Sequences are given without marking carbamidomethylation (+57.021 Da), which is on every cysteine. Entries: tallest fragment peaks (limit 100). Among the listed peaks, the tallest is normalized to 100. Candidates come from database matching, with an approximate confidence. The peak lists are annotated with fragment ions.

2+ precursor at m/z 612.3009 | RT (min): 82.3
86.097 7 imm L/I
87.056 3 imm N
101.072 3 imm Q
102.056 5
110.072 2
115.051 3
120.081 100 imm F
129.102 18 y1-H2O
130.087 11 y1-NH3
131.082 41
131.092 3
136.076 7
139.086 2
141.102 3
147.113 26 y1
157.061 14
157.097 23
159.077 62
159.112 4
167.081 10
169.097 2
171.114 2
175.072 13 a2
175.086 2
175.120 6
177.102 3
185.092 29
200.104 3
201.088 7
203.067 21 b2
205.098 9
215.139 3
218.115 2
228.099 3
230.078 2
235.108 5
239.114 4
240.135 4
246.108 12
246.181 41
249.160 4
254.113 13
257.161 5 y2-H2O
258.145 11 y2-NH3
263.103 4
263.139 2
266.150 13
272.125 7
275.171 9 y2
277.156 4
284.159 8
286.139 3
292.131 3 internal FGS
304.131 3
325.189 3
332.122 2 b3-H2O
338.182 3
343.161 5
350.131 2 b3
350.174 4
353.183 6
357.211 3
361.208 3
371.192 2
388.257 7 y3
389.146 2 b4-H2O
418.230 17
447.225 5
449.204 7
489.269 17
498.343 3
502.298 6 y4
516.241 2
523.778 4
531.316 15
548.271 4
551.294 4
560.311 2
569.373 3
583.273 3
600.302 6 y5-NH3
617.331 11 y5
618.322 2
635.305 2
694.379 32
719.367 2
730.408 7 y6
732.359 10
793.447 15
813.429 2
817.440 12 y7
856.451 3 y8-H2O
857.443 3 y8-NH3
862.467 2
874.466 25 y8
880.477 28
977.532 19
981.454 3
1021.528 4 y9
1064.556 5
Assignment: SDFGSLDNLQK
Match probability: 0.99
Modifications: none
Monoisotopic mass: 1222.5830 Da
Intensity explained: 34%
Bond coverage: 9 of 10
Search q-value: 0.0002
Species: Caenorhabditis elegans
Neutral mass: 1222.587 Da
Stretches of unproven order: S1-D2
Likely also present: SASPSVYLGDVK (2+), giving 159.077 b2; 246.108 b3; 246.181 y2; 343.161 b4; 361.208 y3; 418.230 y4; 531.316 y5; 694.379 y6; 793.447 y7; 880.477 y8; 977.532 y9; 1064.556 y10

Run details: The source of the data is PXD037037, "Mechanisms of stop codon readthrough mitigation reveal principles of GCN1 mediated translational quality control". Species in the dataset: Caenorhabditis elegans and Homo sapiens. Digestion: trypsin. Instrument used: Q Exactive HF. Fragmentation used: HCD.